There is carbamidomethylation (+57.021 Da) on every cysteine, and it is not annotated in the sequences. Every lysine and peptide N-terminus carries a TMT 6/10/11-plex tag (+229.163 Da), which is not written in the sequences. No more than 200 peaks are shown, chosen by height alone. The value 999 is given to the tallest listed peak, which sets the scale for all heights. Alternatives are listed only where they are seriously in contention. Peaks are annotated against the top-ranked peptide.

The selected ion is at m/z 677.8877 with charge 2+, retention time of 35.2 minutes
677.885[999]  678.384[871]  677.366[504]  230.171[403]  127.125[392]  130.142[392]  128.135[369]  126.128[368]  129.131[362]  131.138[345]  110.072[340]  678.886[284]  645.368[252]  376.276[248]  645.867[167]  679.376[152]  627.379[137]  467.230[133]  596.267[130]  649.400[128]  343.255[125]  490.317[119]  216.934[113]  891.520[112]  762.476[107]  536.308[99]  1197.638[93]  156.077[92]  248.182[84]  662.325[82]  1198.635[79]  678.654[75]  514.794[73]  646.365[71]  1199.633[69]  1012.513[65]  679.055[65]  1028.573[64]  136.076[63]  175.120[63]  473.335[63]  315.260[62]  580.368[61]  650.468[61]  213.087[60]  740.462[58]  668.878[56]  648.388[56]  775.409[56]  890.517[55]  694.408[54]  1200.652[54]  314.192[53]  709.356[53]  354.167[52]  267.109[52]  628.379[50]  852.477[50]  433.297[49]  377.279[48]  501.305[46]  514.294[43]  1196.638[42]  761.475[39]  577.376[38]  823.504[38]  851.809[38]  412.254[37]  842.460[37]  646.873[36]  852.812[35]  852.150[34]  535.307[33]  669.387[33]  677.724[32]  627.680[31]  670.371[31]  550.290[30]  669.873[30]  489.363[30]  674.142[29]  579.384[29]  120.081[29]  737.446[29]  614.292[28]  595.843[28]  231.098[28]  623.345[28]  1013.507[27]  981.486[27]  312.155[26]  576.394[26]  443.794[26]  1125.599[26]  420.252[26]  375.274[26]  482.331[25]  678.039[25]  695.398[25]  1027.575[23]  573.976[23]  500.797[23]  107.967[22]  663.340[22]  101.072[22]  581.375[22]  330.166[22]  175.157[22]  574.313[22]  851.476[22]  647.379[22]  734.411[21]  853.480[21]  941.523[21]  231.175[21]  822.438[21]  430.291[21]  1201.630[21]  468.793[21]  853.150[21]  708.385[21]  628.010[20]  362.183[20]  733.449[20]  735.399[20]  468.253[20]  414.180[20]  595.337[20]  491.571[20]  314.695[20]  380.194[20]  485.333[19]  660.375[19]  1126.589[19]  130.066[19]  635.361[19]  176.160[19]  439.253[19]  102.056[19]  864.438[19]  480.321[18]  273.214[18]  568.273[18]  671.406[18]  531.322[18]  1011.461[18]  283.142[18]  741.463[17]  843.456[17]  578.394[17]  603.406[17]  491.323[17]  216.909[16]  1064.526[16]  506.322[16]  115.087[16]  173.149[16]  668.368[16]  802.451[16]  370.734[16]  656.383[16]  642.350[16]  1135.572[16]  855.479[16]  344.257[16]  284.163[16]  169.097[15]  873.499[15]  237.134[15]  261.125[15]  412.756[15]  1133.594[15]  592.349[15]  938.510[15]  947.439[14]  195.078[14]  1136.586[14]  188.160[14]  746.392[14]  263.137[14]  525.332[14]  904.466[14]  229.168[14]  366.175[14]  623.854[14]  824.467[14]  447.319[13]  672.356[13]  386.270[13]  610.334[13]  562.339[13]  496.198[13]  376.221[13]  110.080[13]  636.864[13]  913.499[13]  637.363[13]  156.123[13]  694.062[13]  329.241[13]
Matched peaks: 376.28 -> y1 +K; 433.30 -> y2 +G; 580.37 -> y3 +F; 695.40 -> y4 +D; 1012.51 -> y7 +STE; 343.26 -> b1 +I; 430.29 -> b2 +S; 660.38 -> b4 +TE; 775.41 -> b5 +D; 904.47 -> b6-H2O; 315.26 -> a1; 668.88 -> p-H2O++; 677.89 -> p++; 102.06 -> immonium E; 120.08 -> immonium F; 230.17 -> cleaved tag; 126.13 -> reporter; 127.13 -> reporter; 128.14 -> reporter; 129.13 -> reporter; 130.14 -> reporter; 131.14 -> reporter; 231.18 -> cleaved tag isotope; 344.26 -> b1 isotope; 377.28 -> y1 isotope; 581.38 -> y3 isotope; 678.38 -> p++ isotope; 678.89 -> p++ 2nd isotope; 1013.51 -> y7 isotope
ID: ISTEDFGK
How sure: 0.90
Lower-ranked matches: none close
Modifications: only the fixed ones
Molecular formula: C55[13C]8H101N11[15N]2O19
Bonds covered: 6 of 7
Measured neutral mass: 1353.761 Da
Residues the ladder does not order: T3-E4

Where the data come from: The analysed material came from Rattus norvegicus. Sample details: material: adenohypophysis; multiplexed conditions: negative control and GnRH (gonadorelin) treated. Protease used: trypsin. Note that the data were acquired on Q Exactive HF with HCD fragmentation.